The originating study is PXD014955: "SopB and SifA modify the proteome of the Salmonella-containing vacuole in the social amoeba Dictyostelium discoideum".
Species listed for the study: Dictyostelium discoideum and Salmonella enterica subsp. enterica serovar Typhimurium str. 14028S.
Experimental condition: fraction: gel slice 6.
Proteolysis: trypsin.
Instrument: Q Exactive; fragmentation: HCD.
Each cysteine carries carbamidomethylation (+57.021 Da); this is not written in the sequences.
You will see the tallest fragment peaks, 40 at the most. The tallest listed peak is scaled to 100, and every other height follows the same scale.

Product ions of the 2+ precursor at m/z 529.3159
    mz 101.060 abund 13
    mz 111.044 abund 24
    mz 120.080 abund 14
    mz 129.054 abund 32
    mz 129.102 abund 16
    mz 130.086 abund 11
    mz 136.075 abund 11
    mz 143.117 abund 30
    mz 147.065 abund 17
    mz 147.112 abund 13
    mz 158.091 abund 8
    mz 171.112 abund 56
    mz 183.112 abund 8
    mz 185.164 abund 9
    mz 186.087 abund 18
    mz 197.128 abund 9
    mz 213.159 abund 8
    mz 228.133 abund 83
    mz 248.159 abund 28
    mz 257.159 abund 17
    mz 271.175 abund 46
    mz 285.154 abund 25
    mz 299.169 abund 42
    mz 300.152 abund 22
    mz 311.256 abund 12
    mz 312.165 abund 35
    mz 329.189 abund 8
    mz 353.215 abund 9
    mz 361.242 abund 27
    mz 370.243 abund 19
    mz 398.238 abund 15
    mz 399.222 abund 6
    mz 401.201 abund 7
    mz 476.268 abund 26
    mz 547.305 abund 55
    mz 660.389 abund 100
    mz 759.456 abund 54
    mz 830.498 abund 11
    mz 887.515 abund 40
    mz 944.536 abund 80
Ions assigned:
147.11	y1 +K
248.16	y2 +T
361.24	y3 +L
476.27	y4 +D
547.31	y5 +A
660.39	y6 +L
759.46	y7 +V
830.50	y8 +A
887.52	y9 +G
944.54	y10 +G
171.11	b2 +LG
228.13	b3 +G
299.17	b4 +A
398.24	b5 +V
129.10	y1-H2O
130.09	y1-NH3
143.12	a2
271.18	a4
370.24	a5
185.16	VL-CO internal
186.09	GGA internal
213.16	VL internal
285.15	GGAV internal
300.15	LAD internal
399.22	VLAD internal
401.20	ADLT internal
Best hit: LGGAVLADLTK [99%]
Elemental formula: C47H84N12O15
Precursor error: -0.6 ppm
Share of listed intensity explained: 80%
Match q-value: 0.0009
Termini: one end was not made by the enzyme